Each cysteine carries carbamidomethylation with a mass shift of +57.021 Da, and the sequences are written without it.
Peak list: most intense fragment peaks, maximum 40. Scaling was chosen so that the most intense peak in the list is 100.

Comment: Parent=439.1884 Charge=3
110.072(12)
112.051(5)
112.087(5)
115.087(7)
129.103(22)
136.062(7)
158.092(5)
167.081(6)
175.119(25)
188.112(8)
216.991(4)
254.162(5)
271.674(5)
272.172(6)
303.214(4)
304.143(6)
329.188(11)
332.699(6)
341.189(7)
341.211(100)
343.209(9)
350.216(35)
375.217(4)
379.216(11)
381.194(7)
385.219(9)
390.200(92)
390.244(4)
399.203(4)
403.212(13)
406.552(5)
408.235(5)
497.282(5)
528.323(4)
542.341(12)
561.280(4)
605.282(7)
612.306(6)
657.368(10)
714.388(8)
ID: no peptide assigned

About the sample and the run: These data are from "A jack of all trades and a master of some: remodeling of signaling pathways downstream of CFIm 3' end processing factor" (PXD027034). Sample origin: Homo sapiens. Sample conditions: material: cultured cells (cell line). The measurements were made on Q Exactive HF.